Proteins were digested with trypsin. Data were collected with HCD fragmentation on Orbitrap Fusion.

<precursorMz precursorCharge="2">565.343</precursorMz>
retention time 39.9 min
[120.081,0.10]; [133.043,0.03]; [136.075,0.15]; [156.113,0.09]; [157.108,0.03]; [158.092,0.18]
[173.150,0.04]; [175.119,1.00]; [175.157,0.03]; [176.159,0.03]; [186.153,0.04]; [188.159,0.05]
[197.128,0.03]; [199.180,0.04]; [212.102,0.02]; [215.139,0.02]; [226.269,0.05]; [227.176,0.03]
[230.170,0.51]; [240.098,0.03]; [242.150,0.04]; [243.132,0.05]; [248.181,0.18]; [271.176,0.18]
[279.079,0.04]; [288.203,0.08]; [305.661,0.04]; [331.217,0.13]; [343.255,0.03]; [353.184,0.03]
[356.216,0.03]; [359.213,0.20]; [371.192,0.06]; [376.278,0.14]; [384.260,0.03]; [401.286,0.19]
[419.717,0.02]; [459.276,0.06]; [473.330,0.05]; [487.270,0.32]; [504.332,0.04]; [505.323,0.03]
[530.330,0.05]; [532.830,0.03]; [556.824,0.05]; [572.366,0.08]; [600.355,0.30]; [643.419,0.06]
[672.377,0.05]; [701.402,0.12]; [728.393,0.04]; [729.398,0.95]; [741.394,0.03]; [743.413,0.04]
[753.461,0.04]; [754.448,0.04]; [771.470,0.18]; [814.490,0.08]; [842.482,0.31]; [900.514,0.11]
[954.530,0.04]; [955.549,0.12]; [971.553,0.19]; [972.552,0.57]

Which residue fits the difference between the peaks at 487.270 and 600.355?
The residue matching the gap of 113.085 is leucine or isoleucine (L/I), residue mass 113.084.

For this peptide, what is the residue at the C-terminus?
The residue is arginine (R).

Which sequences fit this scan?
[TMT6plex]-EQLEILR (prob. 0.95)

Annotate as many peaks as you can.
y1-H2O 157.11, y1-NH3 158.09, y1 175.12, internal IL-CO 199.18, internal LE-CO 215.14, internal IL 227.18, cleaved tag 230.17, internal QL 242.15, internal LE 243.13, y2-NH3 271.18, y2 288.20, a1 331.22, internal QLE-H2O 353.18, internal LEI 356.22, b1 359.21, internal QLE 371.19, y3-NH3 384.26, y3 401.29, a2 459.28, b2 487.27, y4 530.33, p-NH3^2 556.82, a3 572.37, b3 600.36, y5 643.42, a4 701.40, b4 729.40, y6-H2O 753.46, y6-NH3 754.45, y6 771.47, a5 814.49, b5 842.48